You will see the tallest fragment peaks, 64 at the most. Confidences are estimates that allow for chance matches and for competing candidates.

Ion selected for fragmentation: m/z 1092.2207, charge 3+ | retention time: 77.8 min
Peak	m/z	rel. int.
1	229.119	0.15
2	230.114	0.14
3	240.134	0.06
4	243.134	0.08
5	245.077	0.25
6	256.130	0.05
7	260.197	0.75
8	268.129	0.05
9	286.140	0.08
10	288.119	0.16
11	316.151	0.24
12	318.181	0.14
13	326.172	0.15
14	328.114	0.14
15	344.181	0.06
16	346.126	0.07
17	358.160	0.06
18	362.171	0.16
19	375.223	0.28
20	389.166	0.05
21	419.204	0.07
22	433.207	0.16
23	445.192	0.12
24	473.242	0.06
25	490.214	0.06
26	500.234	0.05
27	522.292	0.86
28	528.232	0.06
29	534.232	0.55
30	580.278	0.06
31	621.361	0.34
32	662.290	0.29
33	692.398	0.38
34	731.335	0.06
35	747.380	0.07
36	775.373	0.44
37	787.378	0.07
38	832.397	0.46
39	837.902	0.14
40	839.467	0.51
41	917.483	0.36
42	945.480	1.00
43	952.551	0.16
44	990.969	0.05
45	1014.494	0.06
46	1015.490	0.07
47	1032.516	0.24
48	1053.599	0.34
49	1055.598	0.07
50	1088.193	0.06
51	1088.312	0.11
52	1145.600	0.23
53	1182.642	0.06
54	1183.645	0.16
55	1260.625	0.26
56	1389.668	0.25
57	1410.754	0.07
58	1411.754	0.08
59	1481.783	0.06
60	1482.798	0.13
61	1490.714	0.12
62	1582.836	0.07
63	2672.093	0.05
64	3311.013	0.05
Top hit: RFDDQLGISLDETTTTADLETLFAVFDIK
Probability correct: 99%
Formula: C146H228N34O51; Error: +3.4 ppm; Cleavages seen: 23 of 28; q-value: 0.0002; From protein: Glycine dehydrogenase (decarboxylating) (gcvP, A0AAW4AYF6); Organism: Vibrio anguillarum; Observed mass: 3273.640 Da
Peaks accounted for:
945.480 → b8
522.292 → y4
260.197 → y2
534.232 → b4
839.467 → y7
832.397 → b7
775.373 → b6
692.398 → y6
917.483 → a8
621.361 → y5
1053.599 → y9
662.290 → b5
375.223 → y3
1260.625 → b11
1389.668 → b12
245.077 → int(DE)
316.151 → int(SLD)
1032.516 → b9
1145.600 → b10
433.207 → int(AVFD)
952.551 → y8
288.119 → int(TAD)
362.171 → int(VFD)
229.119 → int(LD)
326.172 → int(LET-H2O)
318.181 → int(FAV)
328.114 → int(DET-H2O)
837.902 → b15-H2O++
1490.714 → b13
445.192 → int(SLDE)
1411.754 → y12 isotope
243.134 → int(LE)
787.378 → b14-H2O++
419.204 → b3
1582.836 → y14
1015.490 → b9-NH3
747.380 → a6
346.126 → int(DET)
1410.754 → y12
358.160 → int(LDE)
344.181 → int(LET)
1182.642 → y10
473.242 → b8++
1014.494 → b9-H2O
1481.783 → y13
389.166 → int(TTAD)

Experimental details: The specimen is from Vibrio anguillarum. Digest: trypsin. Instrument used: Q Exactive. Fragmentation used: HCD.